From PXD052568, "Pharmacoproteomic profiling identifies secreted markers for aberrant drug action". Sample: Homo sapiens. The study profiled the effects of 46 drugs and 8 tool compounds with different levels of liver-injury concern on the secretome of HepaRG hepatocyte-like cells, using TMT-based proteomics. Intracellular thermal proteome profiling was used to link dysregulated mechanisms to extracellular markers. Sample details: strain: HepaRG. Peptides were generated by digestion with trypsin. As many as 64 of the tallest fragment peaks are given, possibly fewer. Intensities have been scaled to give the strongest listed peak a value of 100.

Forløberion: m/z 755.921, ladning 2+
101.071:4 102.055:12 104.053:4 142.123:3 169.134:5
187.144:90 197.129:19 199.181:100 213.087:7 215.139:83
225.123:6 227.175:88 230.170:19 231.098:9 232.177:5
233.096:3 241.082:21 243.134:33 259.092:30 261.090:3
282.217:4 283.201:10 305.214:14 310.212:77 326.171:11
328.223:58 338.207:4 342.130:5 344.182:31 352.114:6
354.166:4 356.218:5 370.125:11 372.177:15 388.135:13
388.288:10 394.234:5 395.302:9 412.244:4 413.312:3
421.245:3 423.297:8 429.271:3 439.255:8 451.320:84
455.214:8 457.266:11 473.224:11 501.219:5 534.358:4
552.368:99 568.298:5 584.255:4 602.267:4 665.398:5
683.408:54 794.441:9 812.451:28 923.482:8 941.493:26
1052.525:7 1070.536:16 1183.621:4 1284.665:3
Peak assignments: y1 451.320 | y2 552.368 | y3 683.408 | y4 812.451 | y5 941.493 | y6 1070.536 | y7 1183.621 | y8 1284.665 | b2 227.175 | b3 328.223 | y2-H2O 534.358 | y3-H2O 665.398 | y4-H2O 794.441 | y5-H2O 923.482 | y6-H2O 1052.525 | b3-H2O 310.212 | b4-H2O 423.297 | a2 199.181 | int. IT-CO 187.144 | int. IT-H2O 197.129 | int. IT 215.139 | int. LE-H2O 225.123 | int. EE-CO 231.098 | int. MT 233.096 | int. EE-H2O 241.082 | int. LE 243.134 | int. EE 259.092 | int. EM 261.090 | int. TLE-H2O 326.171 | int. TLE 344.182 | int. LEE-H2O 354.166 | int. EEE-H2O 370.125 | int. LEE 372.177 | int. EEE 388.135 | int. ITLE 457.266 | int. TLEE 473.224 | int. LEEE 501.219 | Imm-E 102.055 | Imm-M 104.053 | whole tag 305.214
Matches:
1) LITLEEEMTK[TMTpro] | near certain, 99%
Mods: a TMTpro tag on K10 | Chemical formula: C60[13C]7H116N12[15N]2O22S | Intensity explained: 89% | Residues the ladder does not order: none